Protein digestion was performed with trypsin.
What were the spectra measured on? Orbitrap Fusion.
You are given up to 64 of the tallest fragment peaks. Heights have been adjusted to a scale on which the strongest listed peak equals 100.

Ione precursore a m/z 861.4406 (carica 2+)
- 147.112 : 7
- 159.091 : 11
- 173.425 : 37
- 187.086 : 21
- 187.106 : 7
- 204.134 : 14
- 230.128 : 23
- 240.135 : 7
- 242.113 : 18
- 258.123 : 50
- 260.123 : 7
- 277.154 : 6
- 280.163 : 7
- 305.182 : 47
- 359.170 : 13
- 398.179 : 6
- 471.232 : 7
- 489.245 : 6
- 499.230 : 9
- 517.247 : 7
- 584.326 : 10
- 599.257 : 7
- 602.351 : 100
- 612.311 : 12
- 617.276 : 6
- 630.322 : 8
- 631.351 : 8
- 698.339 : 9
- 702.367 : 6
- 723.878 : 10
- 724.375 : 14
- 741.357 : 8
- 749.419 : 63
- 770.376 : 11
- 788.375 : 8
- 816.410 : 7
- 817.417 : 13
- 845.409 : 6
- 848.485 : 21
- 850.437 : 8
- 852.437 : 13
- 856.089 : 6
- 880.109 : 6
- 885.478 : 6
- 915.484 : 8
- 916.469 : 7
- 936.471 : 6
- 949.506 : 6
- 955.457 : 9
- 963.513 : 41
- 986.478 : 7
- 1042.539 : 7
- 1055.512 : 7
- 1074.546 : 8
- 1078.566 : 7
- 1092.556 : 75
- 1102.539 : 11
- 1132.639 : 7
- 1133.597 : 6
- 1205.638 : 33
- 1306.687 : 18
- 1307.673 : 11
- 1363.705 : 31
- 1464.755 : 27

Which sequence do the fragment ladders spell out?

Given a precursor m/z of 861.4406 and a charge of 2+, the neutral mass equals 1720.867 Da.

The y series goes from the C-terminus, and its starting value is water plus a proton (19.018):
y1 147.112: +128.094 = K
y2 204.134: +57.022 = G
y3 305.182: +101.048 = T
y ion 602.351: +297.169 = a gap (residues unknown)
y ion 749.419: +147.068 = F
y ion 848.485: +99.066 = V
y ion 963.513: +115.028 = D
y ion 1092.556: +129.043 = E
y ion 1205.638: +113.082 = L/I
y ion 1306.687: +101.049 = T
y ion 1363.705: +57.018 = G
y ion 1464.755: +101.050 = T
From: last y ion; to: whole peptide (MH+); difference: 257.12 = a gap that fits A + W, or E + K, or E + Q (order open)

b series, reading in from the N-terminus, initial value a proton (1.007):
b2 258.123: +257.116 = a gap that fits A + W, or E + Q (order open)
b3 359.170: +101.047 = T
b ion 630.322: +271.152 = a gap (residues unknown)

Putting the steps together: {257.116}TGTLEDVF{297.169}TGK. This is not a full sequence. Each L may be isoleucine.

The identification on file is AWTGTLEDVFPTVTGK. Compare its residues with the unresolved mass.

257.116 Da is AW, whose residues add up to 257.116.
297.169 Da is PTV, whose residues add up to 297.169.
Total: 1720.867 Da calculated, 1720.867 Da from the precursor.

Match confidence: 99%
Peaks accounted for:
147.112 → y1
204.134 → y2
305.182 → y3
602.351 → y6
749.419 → y7
848.485 → y8
963.513 → y9
1092.556 → y10
1205.638 → y11
1306.687 → y12
1363.705 → y13
1464.755 → y14
258.123 → b2
359.170 → b3
630.322 → b6
187.106 → y2-NH3
1074.546 → y10-H2O
723.878 → y14-H2O(2+)
724.375 → y14-NH3(2+)
398.179 → b4-H2O
499.230 → b5-H2O
612.311 → b6-H2O
741.357 → b7-H2O
955.457 → b9-H2O
230.128 → a2
852.437 → precursor-H2O(2+)
242.113 → internal TGT-H2O
260.123 → internal TGT
159.091 → immonium W